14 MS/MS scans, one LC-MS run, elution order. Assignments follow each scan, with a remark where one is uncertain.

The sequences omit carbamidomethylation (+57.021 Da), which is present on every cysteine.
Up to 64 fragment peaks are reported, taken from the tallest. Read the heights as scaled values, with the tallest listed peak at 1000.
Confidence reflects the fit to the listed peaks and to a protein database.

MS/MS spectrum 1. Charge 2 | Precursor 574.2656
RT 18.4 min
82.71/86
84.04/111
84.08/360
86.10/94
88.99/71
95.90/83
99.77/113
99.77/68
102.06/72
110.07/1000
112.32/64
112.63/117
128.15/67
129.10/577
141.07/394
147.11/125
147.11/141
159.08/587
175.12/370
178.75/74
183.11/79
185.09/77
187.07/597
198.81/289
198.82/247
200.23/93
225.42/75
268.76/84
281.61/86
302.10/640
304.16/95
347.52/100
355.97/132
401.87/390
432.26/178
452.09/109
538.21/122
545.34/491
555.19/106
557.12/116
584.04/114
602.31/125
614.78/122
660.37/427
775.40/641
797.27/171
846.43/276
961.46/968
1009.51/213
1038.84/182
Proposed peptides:
- GEDADDLKER (confident, 99%)
Modifications: none
Share of listed intensity explained: 50%
Assigned peaks: 961.46: y8 | 775.40: y6 | 302.10: b3 | 187.07: b2 | 159.08: a2 | 545.34: y4 | 660.37: y5 | 175.12: y1 | 84.08: K-NH3 immonium | 846.43: y7 | 432.26: y3 | 84.04: E-H2O immonium | 304.16: y2 | 86.10: L/I immonium | 102.06: E immonium

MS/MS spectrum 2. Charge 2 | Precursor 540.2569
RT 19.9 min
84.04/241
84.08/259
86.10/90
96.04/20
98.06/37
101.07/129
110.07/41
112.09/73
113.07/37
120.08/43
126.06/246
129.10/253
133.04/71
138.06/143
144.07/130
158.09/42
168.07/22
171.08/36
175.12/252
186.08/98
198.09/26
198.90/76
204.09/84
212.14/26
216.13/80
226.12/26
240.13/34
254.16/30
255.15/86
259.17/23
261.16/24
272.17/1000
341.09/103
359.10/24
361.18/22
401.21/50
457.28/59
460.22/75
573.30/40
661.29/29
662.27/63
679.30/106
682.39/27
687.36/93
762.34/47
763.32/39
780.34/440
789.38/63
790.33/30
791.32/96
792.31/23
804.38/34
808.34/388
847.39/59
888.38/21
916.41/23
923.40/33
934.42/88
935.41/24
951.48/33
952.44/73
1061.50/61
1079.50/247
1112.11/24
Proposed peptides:
- QSCFREPR (fairly confident, 90%)
Modifications: only the fixed ones
Share of listed intensity explained: 55%
Assigned peaks: 272.17: y2 | 780.34: a6 | 808.34: b6 | 175.12: y1 | 84.04: E-H2O immonium | 101.07: a1 | 679.30: b5 | 791.32: b6-NH3 | 687.36: y5-NH3 | 934.42: y7-NH3 | 255.15: y2-NH3 | 112.09: R-NH3 immonium | 133.04: C(cam) immonium | 662.27: b5-NH3 | 847.39: y6-NH3 | 401.21: y3 | 120.08: F immonium | 158.09: y1-NH3 | 254.16: y2-H2O | 790.33: b6-H2O | 661.29: b5-H2O | 198.09: b2-H2O | 359.10: b3-NH3

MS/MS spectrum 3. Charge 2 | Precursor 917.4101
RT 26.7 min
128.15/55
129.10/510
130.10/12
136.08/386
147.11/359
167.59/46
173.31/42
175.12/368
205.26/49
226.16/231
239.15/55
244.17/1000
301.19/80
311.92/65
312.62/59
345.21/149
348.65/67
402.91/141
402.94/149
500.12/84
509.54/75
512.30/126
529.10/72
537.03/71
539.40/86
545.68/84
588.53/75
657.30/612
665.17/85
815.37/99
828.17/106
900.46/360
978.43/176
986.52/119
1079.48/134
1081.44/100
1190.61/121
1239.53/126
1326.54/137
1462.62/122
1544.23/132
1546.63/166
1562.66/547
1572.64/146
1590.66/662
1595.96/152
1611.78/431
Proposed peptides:
- VRDNGDGTYTCSYTPK (confident, 99%)
Modifications: only the fixed ones
Share of listed intensity explained: 59%
Assigned peaks: 244.17: y2 | 1590.66: b14 | 657.30: b6 | 1562.66: a14 | 129.10: y1-H2O | 136.08: Y immonium | 147.11: y1 | 226.16: y2-H2O | 978.43: b9 | 345.21: y3 | 1572.64: b14-H2O | 1326.54: b12 | 1079.48: b10 | 1239.53: b11 | 815.37: b8 | 239.15: b2-NH3

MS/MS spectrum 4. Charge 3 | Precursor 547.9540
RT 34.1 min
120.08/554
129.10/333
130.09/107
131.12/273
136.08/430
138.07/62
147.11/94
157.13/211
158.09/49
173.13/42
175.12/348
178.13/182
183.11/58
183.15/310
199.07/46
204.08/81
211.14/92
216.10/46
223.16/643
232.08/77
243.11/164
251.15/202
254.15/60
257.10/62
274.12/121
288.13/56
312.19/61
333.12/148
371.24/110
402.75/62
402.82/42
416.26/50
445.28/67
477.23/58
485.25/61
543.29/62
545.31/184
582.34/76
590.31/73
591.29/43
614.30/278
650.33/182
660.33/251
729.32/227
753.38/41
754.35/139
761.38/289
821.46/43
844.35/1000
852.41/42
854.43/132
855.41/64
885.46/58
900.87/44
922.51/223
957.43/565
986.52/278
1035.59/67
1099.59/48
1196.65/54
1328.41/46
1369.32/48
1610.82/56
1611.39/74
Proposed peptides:
- ICATPITGM[+15.9949]VHAQVK (fairly confident, 90%)
Modifications: oxidation on M9
Share of listed intensity explained: 16%
Assigned peaks: 129.10: y1-H2O | 986.52: y9 | 922.51: y9-CH4SO | 274.12: b2 | 130.09: y1-NH3 | 147.11: y1 | 582.34: y5 | 590.31: y11-NH3 2+ | 445.28: y4 | 485.25: y9-NH3 2+ | 885.46: y8 | 1196.65: y11 | 1099.59: y10 | 821.46: y8-CH4SO
Likely interfering peptide: HIDDEYFR (2+), giving 175.12: y1 | 251.15: b2 | 614.30: y4 | 729.32: y5 | 844.35: y6 | 957.43: y7

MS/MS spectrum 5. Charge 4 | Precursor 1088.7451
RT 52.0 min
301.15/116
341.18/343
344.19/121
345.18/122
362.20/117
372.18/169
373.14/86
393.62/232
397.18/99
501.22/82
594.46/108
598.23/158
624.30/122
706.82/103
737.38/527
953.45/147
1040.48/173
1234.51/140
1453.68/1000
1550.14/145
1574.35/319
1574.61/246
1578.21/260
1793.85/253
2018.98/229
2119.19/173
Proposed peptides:
- LEEENANNSVVSCSLSDFHSNPQPDKPNTTSTDLFDQSK (fairly confident, 90%)
Modifications: only the fixed ones
Share of listed intensity explained: 67%
Assigned peaks: 1453.68: y13 | 737.38: y6 | 341.18: internal PDK | 1793.85: y16 | 2018.98: y18 | 1040.48: y9 | 372.18: b3 | 598.23: b5-NH3 | 953.45: y8 | 345.18: y3-NH3 | 624.30: y5 | 344.19: y3-H2O | 362.20: y3 | 301.15: internal NSV | 373.14: internal EEN | 501.22: b4

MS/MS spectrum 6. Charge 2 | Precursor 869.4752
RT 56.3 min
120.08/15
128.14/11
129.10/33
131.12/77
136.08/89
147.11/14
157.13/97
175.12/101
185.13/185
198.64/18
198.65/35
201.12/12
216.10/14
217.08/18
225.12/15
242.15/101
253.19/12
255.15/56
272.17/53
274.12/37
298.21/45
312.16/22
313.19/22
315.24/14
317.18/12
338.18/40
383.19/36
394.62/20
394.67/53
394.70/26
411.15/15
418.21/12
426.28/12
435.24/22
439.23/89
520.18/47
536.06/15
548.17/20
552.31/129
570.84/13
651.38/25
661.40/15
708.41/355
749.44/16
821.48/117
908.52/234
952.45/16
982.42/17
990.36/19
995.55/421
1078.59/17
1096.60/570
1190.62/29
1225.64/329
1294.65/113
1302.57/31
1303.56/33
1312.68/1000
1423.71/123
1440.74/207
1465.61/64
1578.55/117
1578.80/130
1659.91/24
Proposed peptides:
- LALQSETSSLGVITYR (confident, 99%)
Modifications: none
Share of listed intensity explained: 79%
Assigned peaks: 1312.68: y12 | 1096.60: y10 | 995.55: y9 | 708.41: y6 | 1225.64: y11 | 908.52: y8 | 1440.74: y13 | 185.13: b2 | 552.31: y4 | 1423.71: y13-NH3 | 821.48: y7 | 1294.65: y12-H2O | 175.12: y1 | 242.15: internal LQ | 157.13: a2 | 136.08: Y immonium | 439.23: y3 | 298.21: b3 | 338.18: y2 | 651.38: y5 | 313.19: internal ALQ | 217.08: internal SE | 1078.59: y10-H2O | 216.10: internal QS | 201.12: internal SL | 426.28: b4

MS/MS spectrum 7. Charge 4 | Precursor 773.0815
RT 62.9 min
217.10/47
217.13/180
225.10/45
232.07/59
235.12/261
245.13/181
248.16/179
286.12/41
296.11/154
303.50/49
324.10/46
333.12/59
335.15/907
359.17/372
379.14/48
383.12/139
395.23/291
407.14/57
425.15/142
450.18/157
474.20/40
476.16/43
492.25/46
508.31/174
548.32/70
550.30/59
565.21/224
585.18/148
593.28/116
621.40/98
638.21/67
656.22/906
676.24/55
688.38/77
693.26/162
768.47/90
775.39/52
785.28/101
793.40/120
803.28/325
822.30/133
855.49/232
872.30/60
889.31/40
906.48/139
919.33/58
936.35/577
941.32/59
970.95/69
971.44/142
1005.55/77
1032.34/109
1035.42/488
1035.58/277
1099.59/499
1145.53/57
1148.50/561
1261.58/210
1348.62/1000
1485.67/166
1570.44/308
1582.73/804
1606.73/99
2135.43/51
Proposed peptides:
- CYTCAFCSVPFNPHSLLVNEQDDCR (confident, 99%)
Modifications: only the fixed ones
Share of listed intensity explained: 73%
Assigned peaks: 1348.62: y11 | 335.15: y2 | 656.22: b5 | 1582.73: y13 | 936.35: y7 | 1148.50: y9 | 1035.42: y8 | 359.17: internal PFN | 803.28: b6 | 235.12: internal PH | 565.21: y4 | 1261.58: y10 | 245.13: internal PF | 217.13: internal PF-CO | 1485.67: y12 | 693.26: y5 | 450.18: y3 | 296.11: a2 | 585.18: b4 | 971.44: y16 2+ isotope | 425.15: b3 | 822.30: y6 | 593.28: internal PFNPH | 1032.34: b8-H2O | 785.28: b6-H2O | 548.32: internal PHSLL | 970.95: y16 2+ | 638.21: b5-H2O | 333.12: internal TCA | 232.07: internal CA | 919.33: y7-NH3 | 407.14: b3-H2O | 676.24: y5-NH3 | 379.14: internal CAF | 324.10: b2 | 225.10: internal HS
Likely interfering peptide: ESDNPM[+15.9949]SFLLFTK (2+), giving 248.16: y2 | 395.23: y3 | 508.31: y4 | 621.40: y5 | 768.47: y6 | 855.49: y7 | 1099.59: y9

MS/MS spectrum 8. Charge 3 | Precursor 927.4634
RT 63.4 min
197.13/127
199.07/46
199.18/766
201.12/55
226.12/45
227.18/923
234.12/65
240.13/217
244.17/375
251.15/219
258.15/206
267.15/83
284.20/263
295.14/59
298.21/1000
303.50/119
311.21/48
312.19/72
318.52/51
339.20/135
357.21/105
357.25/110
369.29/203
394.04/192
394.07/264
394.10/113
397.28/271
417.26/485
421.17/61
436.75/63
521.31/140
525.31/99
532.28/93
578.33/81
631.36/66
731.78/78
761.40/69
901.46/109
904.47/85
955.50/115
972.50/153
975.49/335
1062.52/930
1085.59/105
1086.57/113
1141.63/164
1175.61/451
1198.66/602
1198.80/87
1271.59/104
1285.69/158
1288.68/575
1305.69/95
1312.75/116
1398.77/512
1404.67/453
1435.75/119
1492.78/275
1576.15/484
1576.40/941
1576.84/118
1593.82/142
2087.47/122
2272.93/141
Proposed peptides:
- LIAVIGDEDTCTGFLLSGTGEVDKNR (confident, 99%)
Modifications: only the fixed ones
Share of listed intensity explained: 49%
Assigned peaks: 298.21: b3 | 1062.52: y10 | 227.18: b2 | 199.18: a2 | 1288.68: y12 | 417.26: y3 | 1175.61: y11 | 975.49: y9 | 1492.78: y14 | 397.28: b4 | 284.20: internal IAV | 240.13: internal LSG-H2O | 258.15: internal LSG | 369.29: a4 | 1593.82: y15 | 1435.75: y13 | 532.28: y4 | 631.36: y5 | 201.12: internal LS

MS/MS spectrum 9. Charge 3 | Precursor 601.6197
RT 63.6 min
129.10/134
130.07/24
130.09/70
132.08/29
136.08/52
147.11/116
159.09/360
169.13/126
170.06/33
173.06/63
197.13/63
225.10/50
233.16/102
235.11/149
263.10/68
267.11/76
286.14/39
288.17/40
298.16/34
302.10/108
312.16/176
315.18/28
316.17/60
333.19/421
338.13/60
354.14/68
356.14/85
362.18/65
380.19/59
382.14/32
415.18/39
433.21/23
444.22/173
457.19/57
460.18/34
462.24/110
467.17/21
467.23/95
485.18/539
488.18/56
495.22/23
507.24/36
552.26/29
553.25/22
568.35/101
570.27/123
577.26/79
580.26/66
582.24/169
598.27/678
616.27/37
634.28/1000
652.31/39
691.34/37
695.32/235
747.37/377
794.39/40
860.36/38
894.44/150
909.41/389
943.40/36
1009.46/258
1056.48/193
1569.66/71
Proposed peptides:
- MSHELPVDFLGDEWK (confident, 99%)
Modifications: none
Share of listed intensity explained: 88%
Assigned peaks: 634.28: y5 | 598.27: b5 | 485.18: b4 | 333.19: y2 | 909.41: b8 | 747.37: y6 | 159.09: W immonium | 1009.46: y8 | 695.32: b6 | 1056.48: b9 | 312.16: internal PVD | 444.22: y3-H2O | 894.44: y7 | 235.11: internal DF-CO | 129.10: y1-H2O | 169.13: internal PV-CO | 570.27: a5 | 147.11: y1 | 462.24: y3 | 302.10: internal GDE | 467.23: internal SHEL | 356.14: b3 | 577.26: y4 | 267.11: internal HE | 130.09: y1-NH3 | 263.10: internal DF | 354.14: internal SHE | 580.26: b5-H2O | 362.18: internal HEL-H2O | 197.13: internal PV | 173.06: internal GD | 338.13: b3-H2O | 316.17: y2-NH3 | 380.19: internal HEL | 457.19: a4 | 488.18: internal GDEW | 225.10: internal SH | 794.39: b7 | 286.14: internal LGD | 415.18: internal LGDE | 616.27: y5-H2O | 315.18: y2-H2O | 433.21: internal DFLG | 467.17: b4-H2O

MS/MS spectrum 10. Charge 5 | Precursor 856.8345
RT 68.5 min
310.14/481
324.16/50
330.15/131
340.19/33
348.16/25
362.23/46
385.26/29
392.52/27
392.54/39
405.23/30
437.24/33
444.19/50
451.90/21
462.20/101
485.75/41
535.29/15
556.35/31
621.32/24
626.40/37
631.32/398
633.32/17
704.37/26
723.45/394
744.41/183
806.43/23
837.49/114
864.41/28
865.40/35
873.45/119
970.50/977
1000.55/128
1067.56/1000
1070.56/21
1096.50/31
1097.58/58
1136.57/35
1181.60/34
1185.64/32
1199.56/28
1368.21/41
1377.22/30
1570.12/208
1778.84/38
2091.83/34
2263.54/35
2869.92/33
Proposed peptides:
- AHTPATLGLCLRDPATEKFETLDITPYSNPPELPEVMR (tentative, 60%)
Assigned peaks: 1067.56: y9 | 970.50: y8 | 631.32: y5 | 744.41: y6 | 330.15: internal PYS-H2O | 873.45: y7 | 462.20: internal PYSN | 324.16: internal PPE | 485.75: y8 2+ | 1136.57: b31 3+ | 1181.60: y10 | 340.19: internal PEL | 437.24: internal PPEL | 405.23: y3 | 348.16: internal PYS

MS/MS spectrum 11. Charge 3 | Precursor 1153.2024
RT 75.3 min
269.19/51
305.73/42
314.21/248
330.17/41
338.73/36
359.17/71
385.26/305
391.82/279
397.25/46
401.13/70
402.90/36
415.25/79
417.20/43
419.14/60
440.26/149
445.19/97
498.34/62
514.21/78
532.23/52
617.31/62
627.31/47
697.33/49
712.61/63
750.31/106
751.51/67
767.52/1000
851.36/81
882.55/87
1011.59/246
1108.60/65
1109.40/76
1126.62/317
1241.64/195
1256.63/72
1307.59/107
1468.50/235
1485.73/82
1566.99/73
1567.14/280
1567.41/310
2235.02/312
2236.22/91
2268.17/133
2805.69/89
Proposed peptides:
- SLLTDDSINYTPFNFEDEDDDEDIRIPIR (fairly confident, 90%)
Modifications: none
Share of listed intensity explained: 57%
Assigned peaks: 767.52: y6 | 1126.62: y9 | 2235.02: y18 | 385.26: y3 | 314.21: b3 | 1011.59: y8 | 1241.64: y10 | 750.31: internal PFNFED | 445.19: internal LTDD | 882.55: y7 | 1485.73: y12 | 415.25: b4 | 359.17: internal PFN | 1108.60: y9-H2O | 498.34: y4 | 419.14: internal TDDS | 627.31: b6-H2O | 397.25: b4-H2O | 330.17: internal LTD

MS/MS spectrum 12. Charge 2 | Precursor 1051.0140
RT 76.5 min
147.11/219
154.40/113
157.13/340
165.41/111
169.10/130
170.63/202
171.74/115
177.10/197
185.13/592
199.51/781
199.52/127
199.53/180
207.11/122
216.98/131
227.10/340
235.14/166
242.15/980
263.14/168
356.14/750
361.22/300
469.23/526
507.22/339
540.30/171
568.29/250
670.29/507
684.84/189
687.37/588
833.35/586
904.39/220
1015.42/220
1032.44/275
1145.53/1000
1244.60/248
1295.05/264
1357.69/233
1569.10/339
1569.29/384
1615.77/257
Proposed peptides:
- ALGFPEELVIQAYYACEK (fairly confident, 90%)
Modifications: only the fixed ones
Share of listed intensity explained: 60%
Assigned peaks: 1145.53: y9 | 242.15: b3 | 356.14: internal PEE | 185.13: b2 | 833.35: y6 | 469.23: internal PEEL | 670.29: y5 | 227.10: internal PE | 157.13: a2 | 507.22: y4 | 1032.44: y8 | 1615.77: y13 | 1244.60: y10 | 1357.69: y11 | 904.39: y7 | 1015.42: y8-NH3 | 147.11: y1

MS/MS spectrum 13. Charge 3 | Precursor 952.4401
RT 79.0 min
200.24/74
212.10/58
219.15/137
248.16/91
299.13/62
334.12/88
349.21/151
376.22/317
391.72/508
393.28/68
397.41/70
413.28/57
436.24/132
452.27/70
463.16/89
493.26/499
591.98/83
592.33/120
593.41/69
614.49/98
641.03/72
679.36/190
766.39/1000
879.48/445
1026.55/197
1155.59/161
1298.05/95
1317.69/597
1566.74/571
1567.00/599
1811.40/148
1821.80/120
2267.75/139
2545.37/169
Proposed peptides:
- FVGTDGISPNSEYWM[+15.9949]EFLSSVGSTTK (fairly confident, 90%)
Modifications: oxidation on M15
Share of listed intensity explained: 47%
Assigned peaks: 766.39: y8 | 493.26: y5 | 879.48: y9 | 1026.55: y10 | 679.36: y7 | 1155.59: y11 | 349.21: y3 | 219.15: a2 | 436.24: y4 | 592.33: y6 | 248.16: y2 | 463.16: internal WM[+15.9949]E | 334.12: internal WM[+15.9949] | 299.13: internal SPN | 212.10: internal PN

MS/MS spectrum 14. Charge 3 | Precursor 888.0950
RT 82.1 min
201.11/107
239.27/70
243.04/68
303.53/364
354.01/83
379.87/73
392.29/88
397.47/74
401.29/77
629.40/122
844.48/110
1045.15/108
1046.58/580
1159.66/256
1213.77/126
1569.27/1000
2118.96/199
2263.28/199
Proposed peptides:
- SACNEYFPMANAFLTTSQIDILR (tentative, 60%)
Assigned peaks: 1046.58: y9 | 1159.66: y10 | 629.40: y5 | 844.48: y7 | 401.29: y3

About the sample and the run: The sample was sourced from Schistosoma mansoni. Cleaved with trypsin.